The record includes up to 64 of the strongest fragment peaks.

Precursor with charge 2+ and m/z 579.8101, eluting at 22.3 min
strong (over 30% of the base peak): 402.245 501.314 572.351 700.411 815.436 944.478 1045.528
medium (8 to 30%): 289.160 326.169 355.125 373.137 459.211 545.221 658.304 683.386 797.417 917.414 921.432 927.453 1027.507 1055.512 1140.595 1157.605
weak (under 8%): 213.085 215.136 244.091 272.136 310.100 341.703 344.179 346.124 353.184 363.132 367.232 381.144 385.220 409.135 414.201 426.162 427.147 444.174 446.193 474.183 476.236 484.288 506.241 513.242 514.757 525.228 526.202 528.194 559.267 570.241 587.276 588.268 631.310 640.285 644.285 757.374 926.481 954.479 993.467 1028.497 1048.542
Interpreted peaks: 289.160 y2 +NR; 402.245 y3 +I; 501.314 y4 +V; 572.351 y5 +A; 700.411 y6 +Q; 815.436 y7 +D; 944.478 y8 +E; 1045.528 y9 +T; 215.136 b2 +LT; 344.179 b3 +E; 459.211 b4 +D; 587.276 b5 +Q; 658.304 b6 +A; 757.374 b7 +V; 272.136 y2-NH3; 385.220 y3-NH3; 484.288 y4-NH3; 683.386 y6-NH3; 797.417 y7-H2O; 926.481 y8-H2O; 927.453 y8-NH3; 1027.507 y9-H2O; 1028.497 y9-NH3; 514.757 y9-NH3^2; 326.169 b3-H2O; 570.241 b5-NH3; 640.285 b6-H2O; 559.267 a5; 244.091 int(DQ); 346.124 int(TED); 355.125 int(EDQ-H2O); 373.137 int(EDQ); 414.201 int(DQAV); 444.174 int(EDQA); 474.183 int(TEDQ)
Suggested sequence: LTEDQAVINR (99%)
Mods: none
Theoretical neutral mass: 1157.6041 Da
Precursor error: +1.4 ppm
Bonds covered: 8 of 9
Source protein: Dihydroorotate dehydrogenase (quinone) (CCNA_00562, A0A0H3C744)
Protein positions: 101-110
Species: Caulobacter vibrioides
Residues whose order the peaks leave open: N9-R10

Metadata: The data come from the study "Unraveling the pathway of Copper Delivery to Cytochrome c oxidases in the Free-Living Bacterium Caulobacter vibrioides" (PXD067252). Organism(s): Caulobacter vibrioides NA1000. Sample details: strain: NA1000; material: whole cells. Digestion: trypsin. Data were collected on timsTOF Pro.